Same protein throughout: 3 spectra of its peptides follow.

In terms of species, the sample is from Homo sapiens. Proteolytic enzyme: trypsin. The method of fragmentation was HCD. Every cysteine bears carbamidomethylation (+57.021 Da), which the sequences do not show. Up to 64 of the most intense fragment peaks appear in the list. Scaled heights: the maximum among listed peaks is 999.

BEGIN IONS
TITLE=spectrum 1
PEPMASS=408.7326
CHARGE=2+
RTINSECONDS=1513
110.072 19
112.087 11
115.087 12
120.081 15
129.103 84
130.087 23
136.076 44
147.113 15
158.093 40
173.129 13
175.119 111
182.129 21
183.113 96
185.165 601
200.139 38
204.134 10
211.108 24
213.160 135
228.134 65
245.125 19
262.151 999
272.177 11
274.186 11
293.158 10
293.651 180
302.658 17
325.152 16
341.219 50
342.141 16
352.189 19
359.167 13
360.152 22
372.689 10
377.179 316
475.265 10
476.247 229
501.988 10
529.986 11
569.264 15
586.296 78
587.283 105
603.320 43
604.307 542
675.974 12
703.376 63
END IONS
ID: LVQVN[Deamidated]SR (prob. 99%)
Matched peaks: y1 (175.12), y2 (262.15), y3 (377.18), y4 (476.25), y5 (604.31), y5 2+ (302.66), y6 (703.38), y6 2+ (352.19), b2 (213.16), b3 (341.22), y1-NH3 (158.09), y2-NH3 (245.13), y3-H2O (359.17), y3-NH3 (360.15), y5-H2O (586.30), y5-NH3 (587.28), y5-H2O 2+ (293.65), a2 (185.17), internal-VQ-CO (200.14), internal-VQ (228.13), imm R-NH3 (112.09)

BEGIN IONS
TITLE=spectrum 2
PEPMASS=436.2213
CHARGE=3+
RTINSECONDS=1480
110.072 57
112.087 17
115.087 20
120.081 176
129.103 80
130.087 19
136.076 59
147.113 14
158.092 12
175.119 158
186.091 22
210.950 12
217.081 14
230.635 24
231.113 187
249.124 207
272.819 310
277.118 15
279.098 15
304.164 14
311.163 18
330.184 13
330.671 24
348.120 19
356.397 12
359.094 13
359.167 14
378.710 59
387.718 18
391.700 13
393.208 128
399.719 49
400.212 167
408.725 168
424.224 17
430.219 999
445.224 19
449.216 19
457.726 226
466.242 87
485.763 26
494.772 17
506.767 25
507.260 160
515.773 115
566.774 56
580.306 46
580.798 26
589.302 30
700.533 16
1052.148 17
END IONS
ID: EFVDARERER (prob. 99%)
Matched peaks: y1 (175.12), y2 (304.16), y3 2+ (230.64), y4 (589.30), y6 2+ (408.73), y7 2+ (466.24), y7 3+ (311.16), y8 2+ (515.77), y9 3+ (393.21), b2 (277.12), b9 2+ (566.77), y1-NH3 (158.09), y6-H2O 2+ (399.72), y6-NH3 2+ (400.21), y7-NH3 2+ (457.73), y8-H2O 2+ (506.77), y8-NH3 2+ (507.26), y9-H2O 2+ (580.31), y9-NH3 2+ (580.80), a2 (249.12), parent-H2O 3+ (430.22), imm R-NH3 (112.09), imm F (120.08)

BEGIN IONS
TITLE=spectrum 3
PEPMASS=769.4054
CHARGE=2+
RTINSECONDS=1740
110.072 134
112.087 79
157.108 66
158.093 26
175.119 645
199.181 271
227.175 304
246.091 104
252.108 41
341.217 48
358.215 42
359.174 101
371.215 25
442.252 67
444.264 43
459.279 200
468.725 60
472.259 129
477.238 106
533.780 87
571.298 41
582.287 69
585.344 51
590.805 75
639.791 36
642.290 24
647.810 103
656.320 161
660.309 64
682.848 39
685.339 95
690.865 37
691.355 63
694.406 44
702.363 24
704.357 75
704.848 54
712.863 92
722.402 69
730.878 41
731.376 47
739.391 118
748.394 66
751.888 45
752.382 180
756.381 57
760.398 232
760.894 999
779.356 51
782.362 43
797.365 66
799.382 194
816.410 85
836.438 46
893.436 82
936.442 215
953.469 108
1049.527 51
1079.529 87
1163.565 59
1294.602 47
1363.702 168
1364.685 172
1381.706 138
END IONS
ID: ILMNLHNNEAGRR (prob. 99%)
Matched peaks: y1 (175.12), y4 (459.28), y6 (702.36), y7 (816.41), y8 (953.47), y8 2+ (477.24), y9 2+ (533.78), y10 2+ (590.81), y11 2+ (656.32), y12 2+ (712.86), b2 (227.18), b3 (358.22), b4 (472.26), b5 (585.34), b6 (722.40), b7 (836.44), b9 (1079.53), b12 (1363.70), y1-H2O (157.11), y1-NH3 (158.09), y3-NH3 (371.22), y4-NH3 (442.25), y5-NH3 (571.30), y6-NH3 (685.34), y7-NH3 (799.38), y8-NH3 (936.44), y8-NH3 2+ (468.73), y9-NH3 (1049.53), y10-NH3 (1163.57), y10-NH3 2+ (582.29), y11-NH3 (1294.60), y11-NH3 2+ (647.81), y12-NH3 2+ (704.36), a2 (199.18), a4 (444.26), a6 (694.41), parent-H2O 2+ (760.40), parent-NH3 2+ (760.89), internal-MN (246.09), internal-HN (252.11), internal-LMN (359.17), imm H (110.07), imm R-NH3 (112.09)

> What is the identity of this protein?
Protein Wnt-5a (WNT5A, P41221).

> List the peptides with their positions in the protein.
EFVDARERER (195-204), ILMNLHNNEAGRR (216-228), LVQVNSR (284-290).

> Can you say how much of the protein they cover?
Coverage 8% (30/380 residues).